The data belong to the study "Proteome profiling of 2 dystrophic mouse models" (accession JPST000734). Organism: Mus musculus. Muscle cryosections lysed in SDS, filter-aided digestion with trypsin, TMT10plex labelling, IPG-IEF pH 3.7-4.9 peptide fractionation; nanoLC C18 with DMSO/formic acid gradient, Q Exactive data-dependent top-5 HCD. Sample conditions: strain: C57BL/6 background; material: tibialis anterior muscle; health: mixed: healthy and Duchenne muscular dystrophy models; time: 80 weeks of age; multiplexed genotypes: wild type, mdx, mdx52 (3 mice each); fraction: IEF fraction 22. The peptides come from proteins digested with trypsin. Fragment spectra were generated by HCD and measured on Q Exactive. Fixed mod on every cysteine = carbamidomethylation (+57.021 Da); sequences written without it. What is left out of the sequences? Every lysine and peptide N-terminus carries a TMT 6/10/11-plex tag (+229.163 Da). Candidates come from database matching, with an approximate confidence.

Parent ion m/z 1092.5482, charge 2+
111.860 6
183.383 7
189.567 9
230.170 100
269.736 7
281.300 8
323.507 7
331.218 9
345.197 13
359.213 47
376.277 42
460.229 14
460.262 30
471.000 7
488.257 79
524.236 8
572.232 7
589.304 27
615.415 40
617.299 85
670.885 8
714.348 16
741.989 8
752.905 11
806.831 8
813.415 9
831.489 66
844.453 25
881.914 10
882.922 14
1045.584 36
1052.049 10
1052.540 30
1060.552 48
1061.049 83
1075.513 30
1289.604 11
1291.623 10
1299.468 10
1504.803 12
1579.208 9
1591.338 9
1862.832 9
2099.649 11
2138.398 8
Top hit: EEEPVFDVDSEM[Oxidation]RK
Certainty: 99%
Not ruled out: none
Modifications: oxidation on M12; Formula: C88[13C]8H152N20[15N]2O33S; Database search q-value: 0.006; Protein: Titin (Ttn, A2ASS6); Taxon: Mus musculus; Precursor neutral mass: 2183.082 Da
Fragment annotation: 230.170 = cleaved tag, 331.218 = a1, 359.213 = b1, 376.277 = y1, 460.262 = a2, 488.257 = b2, 589.304 = a3, 615.415 = y3-CH4SO, 617.299 = b3, 714.348 = b4, 813.415 = b5, 831.489 = y5-CH4SO, 1045.584 = y7-CH4SO, 1060.552 = parent-CH4SO++, 1061.049 = parent-CH4SO++ M+1, 1075.513 = b7, 1289.604 = b9